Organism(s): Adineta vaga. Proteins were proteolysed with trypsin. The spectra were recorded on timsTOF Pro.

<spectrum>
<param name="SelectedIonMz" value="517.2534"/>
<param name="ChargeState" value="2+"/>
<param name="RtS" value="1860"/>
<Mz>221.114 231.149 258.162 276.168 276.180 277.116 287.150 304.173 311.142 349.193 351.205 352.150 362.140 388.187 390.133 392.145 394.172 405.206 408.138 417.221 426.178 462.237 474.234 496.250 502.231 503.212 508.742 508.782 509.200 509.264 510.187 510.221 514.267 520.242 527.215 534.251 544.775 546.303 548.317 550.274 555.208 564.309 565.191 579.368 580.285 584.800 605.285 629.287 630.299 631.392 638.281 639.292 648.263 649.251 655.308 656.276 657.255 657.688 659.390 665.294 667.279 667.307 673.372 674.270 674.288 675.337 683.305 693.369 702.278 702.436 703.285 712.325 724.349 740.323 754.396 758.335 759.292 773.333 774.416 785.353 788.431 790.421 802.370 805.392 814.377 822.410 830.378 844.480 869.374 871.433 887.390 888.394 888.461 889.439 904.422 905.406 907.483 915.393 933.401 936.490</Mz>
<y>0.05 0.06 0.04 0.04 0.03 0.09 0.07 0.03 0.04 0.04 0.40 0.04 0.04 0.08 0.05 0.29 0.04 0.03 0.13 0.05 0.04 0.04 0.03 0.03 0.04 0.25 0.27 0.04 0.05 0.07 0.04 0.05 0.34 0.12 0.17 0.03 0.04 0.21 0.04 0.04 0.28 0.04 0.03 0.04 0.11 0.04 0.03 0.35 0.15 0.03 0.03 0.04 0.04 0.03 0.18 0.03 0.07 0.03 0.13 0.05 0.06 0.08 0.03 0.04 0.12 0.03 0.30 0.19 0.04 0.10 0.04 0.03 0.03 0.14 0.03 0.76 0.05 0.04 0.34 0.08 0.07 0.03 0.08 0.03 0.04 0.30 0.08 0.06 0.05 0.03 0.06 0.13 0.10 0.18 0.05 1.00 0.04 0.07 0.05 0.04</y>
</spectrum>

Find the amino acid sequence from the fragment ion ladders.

The neutral mass of the precursor (m/z 517.2534, 2+) is 1032.492 Da.

The y ladder begins at 19.018 (water plus a proton) and is read from the C-terminus:
y 351.205: +332.187 = a gap that this step does not resolve
y 514.267: +163.062 = Y
y 629.287: +115.020 = D
y 758.335: +129.048 = E
y 905.406: +147.071 = F
Interval from the last y ion to the full peptide (MH+): 128.09 = K

b-ion ladder, read starting at the N-terminus, from a single proton (1.007):
b2 276.168: +275.161 = tentatively F + K, order unknown
b3 405.206: +129.038 = E
b4 520.242: +115.036 = D
b5 683.305: +163.063 = Y
b6 830.378: +147.073 = F
b7 887.390: +57.012 = G
Mass difference, last b ion to MH+ minus H2O: 128.10 = K

So the match is KFEDYFGK, and its mass works out to 1032.492 Da.

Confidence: very strong, 99%
Fragment ions:
ion	m/z
y3	351.21
y4	514.27
y5	629.29
y6	758.34
y7	905.41
b2	276.17
b3	405.21
b4	520.24
b5	683.31
b6	830.38
b7	887.39
y6-H2O	740.32
y7-NH3	888.39
b2-H2O	258.16
b3-NH3	388.19
b4-H2O	502.23
b4-NH3	503.21
b5-H2O	665.29
b7-H2O	869.37
a5	655.31
precursor-NH3(2+)	508.74
int. FE	277.12
int. YF	311.14
int. EDY-H2O	390.13
int. FED	392.15
int. EDY	408.14
int. FEDY	555.21